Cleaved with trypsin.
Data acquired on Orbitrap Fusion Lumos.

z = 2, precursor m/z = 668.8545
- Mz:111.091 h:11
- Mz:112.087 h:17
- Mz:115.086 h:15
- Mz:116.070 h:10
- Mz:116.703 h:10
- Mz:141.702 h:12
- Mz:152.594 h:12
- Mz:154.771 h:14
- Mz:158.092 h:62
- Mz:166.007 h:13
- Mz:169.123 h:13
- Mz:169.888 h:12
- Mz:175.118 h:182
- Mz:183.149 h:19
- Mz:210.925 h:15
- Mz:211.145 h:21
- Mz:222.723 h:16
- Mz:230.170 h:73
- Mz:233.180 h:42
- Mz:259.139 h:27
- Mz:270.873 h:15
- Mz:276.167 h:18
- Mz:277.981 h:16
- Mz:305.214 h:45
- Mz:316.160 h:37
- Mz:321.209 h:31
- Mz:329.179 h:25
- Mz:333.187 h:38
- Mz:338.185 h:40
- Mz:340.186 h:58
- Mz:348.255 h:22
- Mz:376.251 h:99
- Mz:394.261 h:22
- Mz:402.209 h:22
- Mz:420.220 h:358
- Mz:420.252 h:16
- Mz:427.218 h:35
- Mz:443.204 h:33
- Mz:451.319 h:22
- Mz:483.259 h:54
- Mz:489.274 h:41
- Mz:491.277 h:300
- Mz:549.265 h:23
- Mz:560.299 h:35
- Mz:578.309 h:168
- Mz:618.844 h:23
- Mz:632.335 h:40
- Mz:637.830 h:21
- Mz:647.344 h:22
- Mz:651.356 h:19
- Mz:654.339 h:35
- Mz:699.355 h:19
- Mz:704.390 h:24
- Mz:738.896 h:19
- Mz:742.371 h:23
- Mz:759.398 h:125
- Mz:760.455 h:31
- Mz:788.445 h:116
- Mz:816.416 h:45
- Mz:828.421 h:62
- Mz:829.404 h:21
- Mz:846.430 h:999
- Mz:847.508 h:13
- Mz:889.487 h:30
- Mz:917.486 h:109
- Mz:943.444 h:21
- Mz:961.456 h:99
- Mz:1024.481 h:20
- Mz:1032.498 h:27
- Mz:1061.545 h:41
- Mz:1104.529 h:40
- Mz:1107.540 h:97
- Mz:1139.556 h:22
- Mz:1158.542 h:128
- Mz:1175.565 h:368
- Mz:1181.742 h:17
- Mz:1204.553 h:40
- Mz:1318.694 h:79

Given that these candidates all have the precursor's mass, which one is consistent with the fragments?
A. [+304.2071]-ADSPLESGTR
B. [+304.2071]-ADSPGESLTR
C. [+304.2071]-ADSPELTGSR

A, peptide [+304.2071]-ADSPLESGTR.

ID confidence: 0.99
What each peak is: 175.12 y_1 +R | 276.17 y_2 +T | 333.19 y_3 +G | 420.22 y_4 +S | 549.27 y_5 +E | 759.40 y_7 +PL | 846.43 y_8 +S | 961.46 y_9 +D | 376.25 b_1 +[+304.2071]-A | 491.28 b_2 +D | 578.31 b_3 +S | 788.45 b_5 +PL | 917.49 b_6 +E | 1061.55 b_8 +SG | 158.09 y_1-NH3 | 259.14 y_2-NH3 | 316.16 y_3-NH3 | 402.21 y_4-H2O | 742.37 y_7-NH3 | 828.42 y_8-H2O | 829.40 y_8-NH3 | 943.44 y_9-H2O | 560.30 b_3-H2O | 348.26 a_1 | 760.46 a_5 | 889.49 a_6 | 183.15 PL-CO internal | 211.15 PL internal | 340.19 PLE internal | 427.22 SPLE internal | 112.09 imm R-NH3 | 305.21 whole tag